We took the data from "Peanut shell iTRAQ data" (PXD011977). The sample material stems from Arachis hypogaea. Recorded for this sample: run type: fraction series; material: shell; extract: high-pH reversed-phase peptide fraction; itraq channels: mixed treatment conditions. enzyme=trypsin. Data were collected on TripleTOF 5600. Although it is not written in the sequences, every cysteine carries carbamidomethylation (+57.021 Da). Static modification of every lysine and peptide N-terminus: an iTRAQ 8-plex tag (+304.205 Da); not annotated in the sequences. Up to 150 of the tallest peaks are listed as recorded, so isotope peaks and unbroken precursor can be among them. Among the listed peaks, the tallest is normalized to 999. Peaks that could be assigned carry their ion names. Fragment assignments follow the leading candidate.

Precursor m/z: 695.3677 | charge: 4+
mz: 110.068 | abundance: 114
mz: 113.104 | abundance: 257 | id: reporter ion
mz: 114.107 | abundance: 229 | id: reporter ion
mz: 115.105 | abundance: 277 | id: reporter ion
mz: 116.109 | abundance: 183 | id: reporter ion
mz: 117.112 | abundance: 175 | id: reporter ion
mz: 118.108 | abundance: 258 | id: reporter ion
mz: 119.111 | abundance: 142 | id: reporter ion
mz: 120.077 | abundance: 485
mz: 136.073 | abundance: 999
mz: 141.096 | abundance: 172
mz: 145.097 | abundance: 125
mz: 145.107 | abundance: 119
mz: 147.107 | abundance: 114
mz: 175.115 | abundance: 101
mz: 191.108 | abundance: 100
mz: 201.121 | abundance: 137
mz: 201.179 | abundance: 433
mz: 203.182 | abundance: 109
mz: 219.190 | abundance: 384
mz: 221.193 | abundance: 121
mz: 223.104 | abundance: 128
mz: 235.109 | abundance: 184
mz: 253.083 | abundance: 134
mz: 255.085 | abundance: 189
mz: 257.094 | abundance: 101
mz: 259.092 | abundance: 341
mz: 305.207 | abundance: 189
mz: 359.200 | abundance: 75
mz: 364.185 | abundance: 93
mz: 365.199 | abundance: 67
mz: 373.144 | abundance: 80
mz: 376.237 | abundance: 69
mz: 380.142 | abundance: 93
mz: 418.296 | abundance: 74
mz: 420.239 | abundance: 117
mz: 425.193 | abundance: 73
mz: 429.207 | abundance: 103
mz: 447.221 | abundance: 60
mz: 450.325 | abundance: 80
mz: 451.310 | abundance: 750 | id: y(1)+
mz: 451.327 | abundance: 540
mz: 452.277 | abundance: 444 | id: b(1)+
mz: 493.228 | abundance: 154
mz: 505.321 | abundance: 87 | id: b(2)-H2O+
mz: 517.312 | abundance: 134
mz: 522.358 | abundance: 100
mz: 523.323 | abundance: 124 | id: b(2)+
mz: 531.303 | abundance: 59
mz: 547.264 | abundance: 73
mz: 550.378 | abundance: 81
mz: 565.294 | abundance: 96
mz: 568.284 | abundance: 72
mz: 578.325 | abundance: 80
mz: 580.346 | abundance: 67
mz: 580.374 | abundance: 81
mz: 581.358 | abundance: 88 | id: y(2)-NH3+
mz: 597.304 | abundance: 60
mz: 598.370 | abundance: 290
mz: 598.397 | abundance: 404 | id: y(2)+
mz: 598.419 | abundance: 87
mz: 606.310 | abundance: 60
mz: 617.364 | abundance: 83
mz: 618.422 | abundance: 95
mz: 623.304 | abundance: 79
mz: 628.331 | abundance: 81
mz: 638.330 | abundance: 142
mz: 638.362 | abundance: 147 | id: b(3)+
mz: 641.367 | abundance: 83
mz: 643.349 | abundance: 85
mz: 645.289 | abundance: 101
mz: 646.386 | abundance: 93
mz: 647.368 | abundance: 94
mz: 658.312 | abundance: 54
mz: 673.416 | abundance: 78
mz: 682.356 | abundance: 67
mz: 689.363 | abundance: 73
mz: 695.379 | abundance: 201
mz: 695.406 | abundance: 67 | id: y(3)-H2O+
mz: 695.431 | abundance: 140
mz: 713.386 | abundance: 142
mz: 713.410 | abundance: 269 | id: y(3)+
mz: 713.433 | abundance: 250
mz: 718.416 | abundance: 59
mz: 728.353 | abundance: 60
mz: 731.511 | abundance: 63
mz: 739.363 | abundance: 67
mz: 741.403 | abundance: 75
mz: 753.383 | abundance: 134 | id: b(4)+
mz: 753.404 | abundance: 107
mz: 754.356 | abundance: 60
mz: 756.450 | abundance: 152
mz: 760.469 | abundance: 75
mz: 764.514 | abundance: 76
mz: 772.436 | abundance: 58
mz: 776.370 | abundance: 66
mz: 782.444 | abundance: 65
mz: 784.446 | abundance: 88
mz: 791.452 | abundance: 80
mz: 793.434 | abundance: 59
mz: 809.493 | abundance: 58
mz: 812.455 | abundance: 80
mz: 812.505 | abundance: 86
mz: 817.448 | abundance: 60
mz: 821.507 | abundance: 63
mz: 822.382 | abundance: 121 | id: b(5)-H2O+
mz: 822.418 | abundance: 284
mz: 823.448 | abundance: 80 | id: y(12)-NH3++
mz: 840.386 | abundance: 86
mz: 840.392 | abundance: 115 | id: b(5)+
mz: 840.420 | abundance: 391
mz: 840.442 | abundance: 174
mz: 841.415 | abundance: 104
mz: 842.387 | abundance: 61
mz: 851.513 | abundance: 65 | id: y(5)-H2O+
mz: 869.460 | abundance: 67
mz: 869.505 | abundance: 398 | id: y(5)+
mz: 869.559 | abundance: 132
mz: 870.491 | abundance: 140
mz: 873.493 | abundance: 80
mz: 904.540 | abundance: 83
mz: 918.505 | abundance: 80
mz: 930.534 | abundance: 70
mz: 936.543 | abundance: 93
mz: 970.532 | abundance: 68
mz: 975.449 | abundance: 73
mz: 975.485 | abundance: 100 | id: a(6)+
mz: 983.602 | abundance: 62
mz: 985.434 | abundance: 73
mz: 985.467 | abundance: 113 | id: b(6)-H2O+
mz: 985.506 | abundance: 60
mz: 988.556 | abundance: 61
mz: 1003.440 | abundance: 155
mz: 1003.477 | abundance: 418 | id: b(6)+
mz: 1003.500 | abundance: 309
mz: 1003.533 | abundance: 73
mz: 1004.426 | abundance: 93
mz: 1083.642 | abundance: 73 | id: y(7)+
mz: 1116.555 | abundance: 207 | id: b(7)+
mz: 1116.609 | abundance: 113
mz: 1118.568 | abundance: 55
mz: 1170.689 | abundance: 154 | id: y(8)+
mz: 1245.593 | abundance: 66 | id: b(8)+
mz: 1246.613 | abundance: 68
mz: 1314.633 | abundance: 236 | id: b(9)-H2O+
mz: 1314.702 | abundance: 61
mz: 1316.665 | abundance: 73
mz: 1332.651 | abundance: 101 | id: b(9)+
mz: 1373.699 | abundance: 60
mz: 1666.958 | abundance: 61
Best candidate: FADDSYIESYISTIGVDFK (firm, 99%)
Mods: only the fixed ones; Formula: C114[13C]14H192N26[15N]2O40; Calculated monoisotopic mass: 2777.4261 Da; Precursor mass error: +5.6 ppm; Observed mass: 2777.442 Da; Stretches of unproven order: Y10-I11, T13-I14, G15-V16